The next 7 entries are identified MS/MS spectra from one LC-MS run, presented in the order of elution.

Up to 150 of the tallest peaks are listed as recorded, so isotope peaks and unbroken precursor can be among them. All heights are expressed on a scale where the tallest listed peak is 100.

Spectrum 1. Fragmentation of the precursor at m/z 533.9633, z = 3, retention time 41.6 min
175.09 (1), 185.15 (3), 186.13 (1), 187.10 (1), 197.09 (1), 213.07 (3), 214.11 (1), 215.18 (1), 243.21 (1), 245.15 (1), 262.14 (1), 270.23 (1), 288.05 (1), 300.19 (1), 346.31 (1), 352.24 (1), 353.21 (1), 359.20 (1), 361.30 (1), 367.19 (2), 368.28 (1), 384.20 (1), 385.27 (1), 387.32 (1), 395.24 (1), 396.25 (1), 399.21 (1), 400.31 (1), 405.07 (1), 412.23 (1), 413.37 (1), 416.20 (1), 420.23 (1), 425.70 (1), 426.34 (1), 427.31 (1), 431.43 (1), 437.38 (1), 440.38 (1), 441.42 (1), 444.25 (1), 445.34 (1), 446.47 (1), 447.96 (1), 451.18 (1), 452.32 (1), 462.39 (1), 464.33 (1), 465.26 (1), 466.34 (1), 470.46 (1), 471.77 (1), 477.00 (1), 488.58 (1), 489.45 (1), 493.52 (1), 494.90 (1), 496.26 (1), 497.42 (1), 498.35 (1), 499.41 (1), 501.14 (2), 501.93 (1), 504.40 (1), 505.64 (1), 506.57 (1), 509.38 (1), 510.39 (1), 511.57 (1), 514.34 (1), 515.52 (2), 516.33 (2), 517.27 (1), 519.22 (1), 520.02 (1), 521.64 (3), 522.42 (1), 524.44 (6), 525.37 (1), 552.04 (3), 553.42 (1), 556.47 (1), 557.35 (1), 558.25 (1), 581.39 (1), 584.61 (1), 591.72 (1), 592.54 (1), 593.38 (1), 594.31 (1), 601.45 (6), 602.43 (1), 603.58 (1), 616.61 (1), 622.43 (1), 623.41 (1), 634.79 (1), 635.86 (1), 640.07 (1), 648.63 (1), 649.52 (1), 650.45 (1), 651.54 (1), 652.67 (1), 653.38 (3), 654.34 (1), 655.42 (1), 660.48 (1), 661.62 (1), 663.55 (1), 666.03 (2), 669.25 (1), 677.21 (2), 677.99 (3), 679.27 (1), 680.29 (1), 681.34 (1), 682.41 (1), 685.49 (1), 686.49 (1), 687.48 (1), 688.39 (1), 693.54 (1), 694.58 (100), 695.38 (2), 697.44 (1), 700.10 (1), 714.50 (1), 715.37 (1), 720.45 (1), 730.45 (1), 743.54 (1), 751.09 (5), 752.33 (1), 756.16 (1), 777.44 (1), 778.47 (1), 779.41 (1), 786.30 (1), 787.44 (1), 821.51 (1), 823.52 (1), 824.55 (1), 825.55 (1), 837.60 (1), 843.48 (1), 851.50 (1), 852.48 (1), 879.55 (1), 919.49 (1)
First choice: VIGEVTPEKIEMVR [strong]
Cleavages seen: 4 of 13
Neutral mass: 1598.868 Da
Stretches of unproven order: G3-E4, T6-R14
Marked peaks: 552.04 (y9²⁺), 601.45 (y10²⁺), 694.58 (y12²⁺), 751.09 (y13²⁺), 213.07 (b2), 185.15 (a2)

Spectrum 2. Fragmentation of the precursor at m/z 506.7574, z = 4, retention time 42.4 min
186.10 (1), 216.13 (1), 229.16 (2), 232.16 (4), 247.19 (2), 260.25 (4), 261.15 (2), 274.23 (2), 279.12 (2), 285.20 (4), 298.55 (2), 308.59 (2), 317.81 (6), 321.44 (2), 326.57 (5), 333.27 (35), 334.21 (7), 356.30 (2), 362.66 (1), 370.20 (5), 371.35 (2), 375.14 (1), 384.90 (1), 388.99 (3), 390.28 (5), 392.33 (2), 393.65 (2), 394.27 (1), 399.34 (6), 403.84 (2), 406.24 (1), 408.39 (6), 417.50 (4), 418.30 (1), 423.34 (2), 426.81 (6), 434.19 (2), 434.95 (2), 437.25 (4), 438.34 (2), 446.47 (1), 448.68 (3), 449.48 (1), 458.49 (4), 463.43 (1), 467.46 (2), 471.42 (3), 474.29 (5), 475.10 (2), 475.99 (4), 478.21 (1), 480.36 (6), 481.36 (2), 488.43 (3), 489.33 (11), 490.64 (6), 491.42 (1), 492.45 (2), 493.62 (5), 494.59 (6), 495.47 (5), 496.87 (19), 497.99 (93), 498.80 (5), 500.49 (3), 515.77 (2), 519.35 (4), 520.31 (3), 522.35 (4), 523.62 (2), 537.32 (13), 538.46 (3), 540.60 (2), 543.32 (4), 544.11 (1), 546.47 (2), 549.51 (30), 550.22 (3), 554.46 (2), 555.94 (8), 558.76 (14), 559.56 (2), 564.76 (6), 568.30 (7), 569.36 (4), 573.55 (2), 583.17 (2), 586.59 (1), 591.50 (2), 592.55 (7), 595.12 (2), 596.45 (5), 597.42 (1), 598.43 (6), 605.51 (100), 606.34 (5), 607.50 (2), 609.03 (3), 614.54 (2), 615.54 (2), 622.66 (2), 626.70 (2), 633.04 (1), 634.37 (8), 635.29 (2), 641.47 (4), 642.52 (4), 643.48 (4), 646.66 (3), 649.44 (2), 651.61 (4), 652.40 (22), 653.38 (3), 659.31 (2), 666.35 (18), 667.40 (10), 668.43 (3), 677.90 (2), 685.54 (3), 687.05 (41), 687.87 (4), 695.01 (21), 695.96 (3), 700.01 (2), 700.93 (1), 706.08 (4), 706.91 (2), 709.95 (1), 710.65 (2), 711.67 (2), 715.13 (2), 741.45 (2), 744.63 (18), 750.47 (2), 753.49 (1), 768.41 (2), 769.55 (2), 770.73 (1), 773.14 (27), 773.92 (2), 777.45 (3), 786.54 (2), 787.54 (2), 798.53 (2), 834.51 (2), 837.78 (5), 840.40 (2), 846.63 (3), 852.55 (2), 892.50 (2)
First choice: KAGLPEDGKVDVYDGFTGR [very strong]
Cleavages seen: 8 of 18
Neutral mass: 2023.000 Da
Stretches of unproven order: K1-P5, E6-V10, D11-V12, G18-R19
Marked peaks: 232.16 (y2), 333.27 (y3), 480.36 (y4), 537.32 (y5), 652.40 (y6), 467.46 (b5), 497.99 (b10²⁺), 605.51 (b12²⁺), 687.05 (b13²⁺), 744.63 (b14²⁺), 496.87 (b14³⁺), 773.14 (b15²⁺), 489.33 (b10-H2O²⁺), 555.94 (b11²⁺ or y10-H2O²⁺), 481.36 (y4 13C), 538.46 (y5 13C), 653.38 (y6 13C)

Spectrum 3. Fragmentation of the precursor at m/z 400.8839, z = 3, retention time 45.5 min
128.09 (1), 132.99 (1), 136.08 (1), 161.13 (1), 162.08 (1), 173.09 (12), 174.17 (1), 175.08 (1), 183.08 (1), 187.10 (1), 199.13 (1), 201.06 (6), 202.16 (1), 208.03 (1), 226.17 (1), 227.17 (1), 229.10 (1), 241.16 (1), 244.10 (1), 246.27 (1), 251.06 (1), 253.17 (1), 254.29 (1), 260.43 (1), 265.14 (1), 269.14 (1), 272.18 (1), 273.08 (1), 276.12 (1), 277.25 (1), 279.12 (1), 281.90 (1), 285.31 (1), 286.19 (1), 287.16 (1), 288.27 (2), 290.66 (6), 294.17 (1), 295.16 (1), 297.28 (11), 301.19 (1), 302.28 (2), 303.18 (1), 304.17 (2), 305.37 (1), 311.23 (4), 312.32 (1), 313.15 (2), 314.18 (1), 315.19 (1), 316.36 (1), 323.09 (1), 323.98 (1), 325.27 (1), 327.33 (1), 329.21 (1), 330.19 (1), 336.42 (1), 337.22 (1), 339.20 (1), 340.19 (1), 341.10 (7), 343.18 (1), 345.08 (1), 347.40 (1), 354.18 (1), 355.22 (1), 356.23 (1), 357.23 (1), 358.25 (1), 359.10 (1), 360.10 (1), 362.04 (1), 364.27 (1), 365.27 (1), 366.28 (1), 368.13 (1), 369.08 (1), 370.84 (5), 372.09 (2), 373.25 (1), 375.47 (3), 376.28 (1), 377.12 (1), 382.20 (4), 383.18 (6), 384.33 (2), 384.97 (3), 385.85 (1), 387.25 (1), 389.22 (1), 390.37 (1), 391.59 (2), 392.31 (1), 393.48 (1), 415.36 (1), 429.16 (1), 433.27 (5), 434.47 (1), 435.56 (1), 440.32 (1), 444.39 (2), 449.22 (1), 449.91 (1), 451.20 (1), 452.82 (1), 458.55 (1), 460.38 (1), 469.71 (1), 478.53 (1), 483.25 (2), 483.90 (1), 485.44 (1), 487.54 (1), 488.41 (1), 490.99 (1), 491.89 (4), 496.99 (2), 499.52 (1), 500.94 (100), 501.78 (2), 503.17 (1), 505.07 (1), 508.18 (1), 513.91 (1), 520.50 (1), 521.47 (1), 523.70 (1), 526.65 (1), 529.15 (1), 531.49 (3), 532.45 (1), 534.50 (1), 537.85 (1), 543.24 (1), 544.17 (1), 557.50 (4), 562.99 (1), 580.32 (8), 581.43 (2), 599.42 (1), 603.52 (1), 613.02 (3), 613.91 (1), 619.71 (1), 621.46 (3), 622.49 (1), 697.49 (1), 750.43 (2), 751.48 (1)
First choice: SLIHGIFEER [very strong]
Cleavages seen: 6 of 9
Neutral mass: 1199.630 Da
Stretches of unproven order: H4-I6, E9-R10
Marked peaks: 304.17 (y2), 580.32 (y4), 444.39 (y7²⁺), 500.94 (y8²⁺), 557.50 (y9²⁺), 201.06 (b2), 621.46 (b6), 311.23 (b6²⁺), 384.97 (b7²⁺), 491.89 (y8-H2O²⁺), 173.09 (a2), 581.43 (y4 13C), 622.49 (b6 13C)

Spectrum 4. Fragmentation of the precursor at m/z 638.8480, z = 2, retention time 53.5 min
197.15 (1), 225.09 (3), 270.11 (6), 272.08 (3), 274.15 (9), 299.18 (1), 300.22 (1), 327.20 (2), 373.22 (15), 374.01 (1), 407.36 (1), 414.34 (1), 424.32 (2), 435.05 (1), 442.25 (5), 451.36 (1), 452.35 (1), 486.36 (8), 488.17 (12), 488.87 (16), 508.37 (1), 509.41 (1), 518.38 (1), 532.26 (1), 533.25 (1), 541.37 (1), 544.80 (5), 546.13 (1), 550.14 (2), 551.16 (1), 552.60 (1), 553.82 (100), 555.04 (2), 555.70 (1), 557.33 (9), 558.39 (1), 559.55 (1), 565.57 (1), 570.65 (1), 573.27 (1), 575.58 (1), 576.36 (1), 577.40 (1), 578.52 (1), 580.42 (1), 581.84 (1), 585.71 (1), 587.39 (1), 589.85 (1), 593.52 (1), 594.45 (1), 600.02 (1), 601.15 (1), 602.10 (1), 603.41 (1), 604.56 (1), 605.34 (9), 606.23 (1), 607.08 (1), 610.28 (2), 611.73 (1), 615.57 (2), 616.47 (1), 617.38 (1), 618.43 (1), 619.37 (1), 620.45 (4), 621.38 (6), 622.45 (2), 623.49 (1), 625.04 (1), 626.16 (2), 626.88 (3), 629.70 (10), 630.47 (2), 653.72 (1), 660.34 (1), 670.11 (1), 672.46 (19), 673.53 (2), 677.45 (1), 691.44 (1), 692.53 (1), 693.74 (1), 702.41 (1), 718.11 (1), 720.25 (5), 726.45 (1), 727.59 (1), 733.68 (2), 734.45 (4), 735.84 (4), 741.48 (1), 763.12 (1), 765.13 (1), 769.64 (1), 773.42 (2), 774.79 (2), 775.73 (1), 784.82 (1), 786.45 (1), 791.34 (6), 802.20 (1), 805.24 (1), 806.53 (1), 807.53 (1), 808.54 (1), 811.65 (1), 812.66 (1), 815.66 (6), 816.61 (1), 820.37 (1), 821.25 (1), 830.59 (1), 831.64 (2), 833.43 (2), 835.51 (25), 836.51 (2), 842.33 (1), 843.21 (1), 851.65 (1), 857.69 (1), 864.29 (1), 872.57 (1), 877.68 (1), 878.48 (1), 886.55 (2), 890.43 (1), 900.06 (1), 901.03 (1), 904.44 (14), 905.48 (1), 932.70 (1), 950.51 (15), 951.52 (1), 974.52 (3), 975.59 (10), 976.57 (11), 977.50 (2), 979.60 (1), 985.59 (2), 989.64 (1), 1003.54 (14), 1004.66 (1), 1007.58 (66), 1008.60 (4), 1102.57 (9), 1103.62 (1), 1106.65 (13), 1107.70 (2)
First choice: GIVGDYDALVVR [very strong]
Cleavages seen: 11 of 11
Neutral mass: 1275.681 Da
Stretches of unproven order: none
Marked peaks: 274.15 (y2), 373.22 (y3), 486.36 (y4), 557.33 (y5), 672.46 (y6), 835.51 (y7), 950.51 (y8), 1007.58 (y9), 1106.65 (y10), 553.82 (y10²⁺), 610.28 (y11²⁺), 270.11 (b3), 327.20 (b4), 442.25 (b5), 605.34 (b6), 720.25 (b7), 791.34 (b8), 904.44 (b9), 1003.54 (b10), 1102.57 (b11), 544.80 (y10-H2O²⁺), 886.55 (b9-H2O), 629.70 (parent-H2O²⁺), 558.39 (y5 13C), 606.23 (b6 13C), 673.53 (y6 13C), 836.51 (y7 13C), 905.48 (b9 13C), 951.52 (y8 13C), 1004.66 (b10 13C), 1008.60 (y9 13C), 1103.62 (b11 13C), 1107.70 (y10 13C)

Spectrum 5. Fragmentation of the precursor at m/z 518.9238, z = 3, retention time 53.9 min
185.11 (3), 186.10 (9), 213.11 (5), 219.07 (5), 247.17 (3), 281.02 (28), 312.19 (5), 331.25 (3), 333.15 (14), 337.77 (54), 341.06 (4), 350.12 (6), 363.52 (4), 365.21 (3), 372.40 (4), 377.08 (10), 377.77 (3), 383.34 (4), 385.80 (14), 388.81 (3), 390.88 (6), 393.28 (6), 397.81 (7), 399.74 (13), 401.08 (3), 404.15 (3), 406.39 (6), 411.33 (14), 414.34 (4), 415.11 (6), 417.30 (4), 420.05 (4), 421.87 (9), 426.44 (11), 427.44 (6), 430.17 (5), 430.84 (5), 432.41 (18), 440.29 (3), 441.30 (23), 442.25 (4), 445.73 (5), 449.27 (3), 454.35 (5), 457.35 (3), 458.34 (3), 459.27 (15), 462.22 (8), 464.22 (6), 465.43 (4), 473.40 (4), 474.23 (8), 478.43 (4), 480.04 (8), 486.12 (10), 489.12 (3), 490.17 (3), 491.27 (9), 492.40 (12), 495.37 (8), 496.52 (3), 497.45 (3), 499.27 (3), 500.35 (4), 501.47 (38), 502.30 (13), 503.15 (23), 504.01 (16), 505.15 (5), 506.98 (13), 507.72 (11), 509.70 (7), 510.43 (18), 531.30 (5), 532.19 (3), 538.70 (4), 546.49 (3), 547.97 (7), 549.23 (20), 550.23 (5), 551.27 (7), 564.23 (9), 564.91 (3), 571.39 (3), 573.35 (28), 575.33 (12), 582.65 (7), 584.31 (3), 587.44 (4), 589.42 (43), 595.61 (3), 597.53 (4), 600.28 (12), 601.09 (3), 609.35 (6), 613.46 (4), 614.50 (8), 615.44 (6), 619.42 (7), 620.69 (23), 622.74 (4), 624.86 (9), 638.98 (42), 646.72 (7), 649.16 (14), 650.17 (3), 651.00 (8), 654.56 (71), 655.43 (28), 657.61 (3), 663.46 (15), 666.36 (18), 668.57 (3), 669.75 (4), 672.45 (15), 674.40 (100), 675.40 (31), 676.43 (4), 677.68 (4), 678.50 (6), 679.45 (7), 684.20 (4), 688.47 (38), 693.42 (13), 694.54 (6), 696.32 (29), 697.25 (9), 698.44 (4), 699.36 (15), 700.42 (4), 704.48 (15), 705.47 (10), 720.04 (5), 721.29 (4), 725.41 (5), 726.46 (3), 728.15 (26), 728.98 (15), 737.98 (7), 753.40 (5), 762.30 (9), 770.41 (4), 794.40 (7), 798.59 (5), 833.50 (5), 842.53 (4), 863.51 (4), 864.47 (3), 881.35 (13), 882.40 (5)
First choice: FDQSAFGQPIVSMK [very strong]
Cleavages seen: 7 of 13
Neutral mass: 1553.750 Da
Stretches of unproven order: D2-A5, P9-I10, S12-K14
Marked peaks: 365.21 (y3), 464.22 (y4), 674.40 (y6), 337.77 (y6²⁺), 704.48 (y13²⁺), 549.23 (b5), 696.32 (b6), 753.40 (b7), 377.08 (b7²⁺), 881.35 (b8), 441.30 (b8²⁺), 550.23 (b5 13C), 675.40 (y6 13C), 697.25 (b6 13C), 882.40 (b8 13C)

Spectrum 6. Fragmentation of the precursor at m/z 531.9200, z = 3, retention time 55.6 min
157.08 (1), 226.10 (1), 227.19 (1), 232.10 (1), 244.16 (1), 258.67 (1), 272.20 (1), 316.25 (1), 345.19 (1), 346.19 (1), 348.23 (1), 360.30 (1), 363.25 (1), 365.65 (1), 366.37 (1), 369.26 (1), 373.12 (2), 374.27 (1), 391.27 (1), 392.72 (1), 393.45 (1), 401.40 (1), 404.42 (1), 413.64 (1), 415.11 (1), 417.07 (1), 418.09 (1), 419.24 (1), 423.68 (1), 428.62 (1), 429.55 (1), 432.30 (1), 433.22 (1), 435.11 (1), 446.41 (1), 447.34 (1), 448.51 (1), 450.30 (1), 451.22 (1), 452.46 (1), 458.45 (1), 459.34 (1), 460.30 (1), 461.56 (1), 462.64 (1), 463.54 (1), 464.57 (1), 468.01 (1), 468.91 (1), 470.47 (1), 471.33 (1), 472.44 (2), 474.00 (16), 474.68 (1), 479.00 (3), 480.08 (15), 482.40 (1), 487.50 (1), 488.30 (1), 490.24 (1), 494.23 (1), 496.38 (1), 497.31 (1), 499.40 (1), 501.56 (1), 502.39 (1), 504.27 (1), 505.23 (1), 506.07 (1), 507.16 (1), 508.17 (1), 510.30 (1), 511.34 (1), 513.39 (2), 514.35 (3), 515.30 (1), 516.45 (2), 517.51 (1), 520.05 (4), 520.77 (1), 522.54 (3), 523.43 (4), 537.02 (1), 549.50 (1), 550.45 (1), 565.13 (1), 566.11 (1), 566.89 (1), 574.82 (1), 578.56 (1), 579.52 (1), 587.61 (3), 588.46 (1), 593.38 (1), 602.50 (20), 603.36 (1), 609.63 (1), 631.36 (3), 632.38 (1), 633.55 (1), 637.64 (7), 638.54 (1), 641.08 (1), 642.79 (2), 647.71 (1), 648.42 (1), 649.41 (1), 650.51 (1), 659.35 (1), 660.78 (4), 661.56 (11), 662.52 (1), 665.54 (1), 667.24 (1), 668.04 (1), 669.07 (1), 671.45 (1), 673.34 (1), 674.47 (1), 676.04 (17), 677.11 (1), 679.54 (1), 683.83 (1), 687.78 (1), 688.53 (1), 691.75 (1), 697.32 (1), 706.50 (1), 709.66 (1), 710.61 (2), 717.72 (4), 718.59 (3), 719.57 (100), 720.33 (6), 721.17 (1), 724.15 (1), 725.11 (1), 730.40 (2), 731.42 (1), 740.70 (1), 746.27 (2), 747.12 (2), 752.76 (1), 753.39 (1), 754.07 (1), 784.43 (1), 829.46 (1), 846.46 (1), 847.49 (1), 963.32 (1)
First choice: GVSFMENVVDFHGR [very strong]
Cleavages seen: 6 of 13
Neutral mass: 1592.738 Da
Stretches of unproven order: G1-V2, N7-V9, D10-R14
Marked peaks: 631.36 (y5), 472.44 (y8²⁺), 602.50 (y10²⁺), 676.04 (y11²⁺), 719.57 (y12²⁺), 480.08 (y12³⁺), 522.54 (b5), 632.38 (y5 13C)

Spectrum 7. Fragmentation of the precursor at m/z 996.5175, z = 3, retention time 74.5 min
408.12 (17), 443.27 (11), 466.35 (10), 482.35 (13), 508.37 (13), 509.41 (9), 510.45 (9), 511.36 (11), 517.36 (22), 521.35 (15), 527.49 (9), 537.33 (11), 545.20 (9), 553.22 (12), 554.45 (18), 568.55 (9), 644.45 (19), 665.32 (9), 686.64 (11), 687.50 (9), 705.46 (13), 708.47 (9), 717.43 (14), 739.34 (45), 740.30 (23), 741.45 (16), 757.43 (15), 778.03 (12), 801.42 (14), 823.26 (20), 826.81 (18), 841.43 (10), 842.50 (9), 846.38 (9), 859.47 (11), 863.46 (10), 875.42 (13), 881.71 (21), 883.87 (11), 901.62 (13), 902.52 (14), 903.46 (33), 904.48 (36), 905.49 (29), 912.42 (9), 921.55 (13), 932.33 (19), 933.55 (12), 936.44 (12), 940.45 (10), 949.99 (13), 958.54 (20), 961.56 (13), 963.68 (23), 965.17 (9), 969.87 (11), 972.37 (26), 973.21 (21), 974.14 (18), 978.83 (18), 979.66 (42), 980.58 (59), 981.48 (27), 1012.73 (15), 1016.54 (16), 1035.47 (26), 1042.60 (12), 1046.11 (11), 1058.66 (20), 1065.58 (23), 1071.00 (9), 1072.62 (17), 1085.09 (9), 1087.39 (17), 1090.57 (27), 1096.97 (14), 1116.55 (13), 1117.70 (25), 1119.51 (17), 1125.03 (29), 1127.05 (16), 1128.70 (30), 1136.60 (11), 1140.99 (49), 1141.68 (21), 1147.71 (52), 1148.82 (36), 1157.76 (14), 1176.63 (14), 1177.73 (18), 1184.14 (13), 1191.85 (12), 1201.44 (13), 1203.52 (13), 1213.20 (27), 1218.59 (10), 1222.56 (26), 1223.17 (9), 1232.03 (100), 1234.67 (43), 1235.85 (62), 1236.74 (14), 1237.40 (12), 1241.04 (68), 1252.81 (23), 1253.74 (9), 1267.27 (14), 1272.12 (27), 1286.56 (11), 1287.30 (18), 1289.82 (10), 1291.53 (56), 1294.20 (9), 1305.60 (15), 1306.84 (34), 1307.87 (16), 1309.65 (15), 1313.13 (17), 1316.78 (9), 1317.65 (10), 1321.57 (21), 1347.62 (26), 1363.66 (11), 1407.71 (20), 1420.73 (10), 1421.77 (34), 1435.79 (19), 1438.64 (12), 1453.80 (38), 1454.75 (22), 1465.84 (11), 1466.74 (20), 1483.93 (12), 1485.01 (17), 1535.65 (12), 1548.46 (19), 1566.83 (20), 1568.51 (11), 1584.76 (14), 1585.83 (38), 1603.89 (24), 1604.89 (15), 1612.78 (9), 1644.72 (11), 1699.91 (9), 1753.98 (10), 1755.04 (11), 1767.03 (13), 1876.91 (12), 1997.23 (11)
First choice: VNTSYEFGVPQSILFASGVSPVTVTPYK [strong]
Cleavages seen: 10 of 27
Neutral mass: 2986.531 Da
Stretches of unproven order: V1-F7, G8-Q11, S17-G18, V19-S20, P21-V22, T23-V24, T25-K28
Marked peaks: 508.37 (y4), 708.47 (y6), 904.48 (y8), 1090.57 (y10), 1234.67 (y12), 1305.60 (y13), 841.43 (b7), 1222.56 (b11), 1309.65 (b12), 1535.65 (b14), 1753.98 (b16), 1042.60 (b20²⁺), 1140.99 (b22²⁺), 1241.04 (b24²⁺), 1072.62 (y10-H2O), 1147.71 (y11 or y22²⁺), 1291.53 (b25²⁺ or b12-H2O), 1755.04 (b16 13C)

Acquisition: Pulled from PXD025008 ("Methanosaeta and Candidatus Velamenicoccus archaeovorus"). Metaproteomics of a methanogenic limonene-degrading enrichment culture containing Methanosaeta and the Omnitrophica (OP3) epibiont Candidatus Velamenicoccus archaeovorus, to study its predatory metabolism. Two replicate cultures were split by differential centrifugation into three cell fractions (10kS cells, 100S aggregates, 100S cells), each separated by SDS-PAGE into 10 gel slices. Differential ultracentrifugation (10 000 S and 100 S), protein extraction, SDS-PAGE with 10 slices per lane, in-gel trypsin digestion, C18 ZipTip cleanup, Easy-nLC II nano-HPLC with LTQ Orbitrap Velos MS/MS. Sample conditions: run type: fraction series; organism: Methanosaeta and Candidatus Velamenicoccus archaeovorus (enrichment culture); material: cells; medium: methanogenic medium with limonene as carbon source; extract: 10 000 S pellet (10kS cells); fraction: gel slice 02. enzyme=trypsin. Measured on LTQ Orbitrap Velos (CID). Low-resolution MS/MS; allow 0.5 m/z on fragment masses.